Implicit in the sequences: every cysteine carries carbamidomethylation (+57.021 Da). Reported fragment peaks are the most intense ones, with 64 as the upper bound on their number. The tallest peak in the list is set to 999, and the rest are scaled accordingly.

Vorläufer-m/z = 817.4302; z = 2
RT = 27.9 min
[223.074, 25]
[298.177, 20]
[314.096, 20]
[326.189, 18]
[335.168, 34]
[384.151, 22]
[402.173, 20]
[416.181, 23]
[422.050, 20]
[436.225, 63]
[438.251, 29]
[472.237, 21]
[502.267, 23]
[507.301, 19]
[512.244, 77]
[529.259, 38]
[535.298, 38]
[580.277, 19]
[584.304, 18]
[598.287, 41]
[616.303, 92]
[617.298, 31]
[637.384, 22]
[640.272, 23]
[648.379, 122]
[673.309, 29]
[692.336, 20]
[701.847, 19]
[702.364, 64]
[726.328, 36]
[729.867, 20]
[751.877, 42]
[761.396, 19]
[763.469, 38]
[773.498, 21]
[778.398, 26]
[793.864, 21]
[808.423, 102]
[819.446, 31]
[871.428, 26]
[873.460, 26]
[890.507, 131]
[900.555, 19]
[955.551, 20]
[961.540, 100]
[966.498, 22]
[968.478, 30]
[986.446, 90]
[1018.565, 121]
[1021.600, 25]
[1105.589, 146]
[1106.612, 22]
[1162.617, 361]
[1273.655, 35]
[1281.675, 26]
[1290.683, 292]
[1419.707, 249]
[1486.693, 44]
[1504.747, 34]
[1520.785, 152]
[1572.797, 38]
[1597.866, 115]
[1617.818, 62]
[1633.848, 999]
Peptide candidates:
- LTEQGSGAEILVTGMK (high, 99%)
Elemental formula: C69H120N18O25S
Error: +4.0 ppm
Share of listed intensity explained: 75%
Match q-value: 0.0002
Precursor neutral mass: 1632.846 Da
Termini: one end was not made by the enzyme
Order taken from the database: E9-I10, T13-K16
Labelled peaks:
416.18	int TEQG
436.23	y4
472.24	b4
512.24	b5-17
529.26	b5
535.30	y5
598.29	b6-18
616.30	b6
648.38	y6
673.31	b7
701.85	y14-17^2
726.33	b8-18
751.88	y15-18^2
808.42	prec-18^2
873.46	y8-17
890.51	y8
961.54	y9
968.48	b10-18
1018.57	y10
1105.59	y11
1162.62	y12
1273.66	y13-17
1281.68	b13-18
1290.68	y13
1419.71	y14
1520.79	y15
1633.85	prec

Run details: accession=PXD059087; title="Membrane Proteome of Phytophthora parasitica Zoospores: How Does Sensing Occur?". Origin (species): Phytophthora nicotianae. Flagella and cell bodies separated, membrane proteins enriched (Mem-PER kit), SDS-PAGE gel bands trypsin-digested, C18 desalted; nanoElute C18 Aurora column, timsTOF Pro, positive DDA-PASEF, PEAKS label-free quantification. Recorded for this sample: material: zoospore flagella membrane fraction; time: zoospore stage; medium: V8 liquid medium, then 2% water agar for 7 days, zoospores released in water; extract: membrane-enriched (Mem-PER), SDS-PAGE gel band in-gel tryptic digest. Protease for the digest: trypsin. The measurements were made on timsTOF Pro.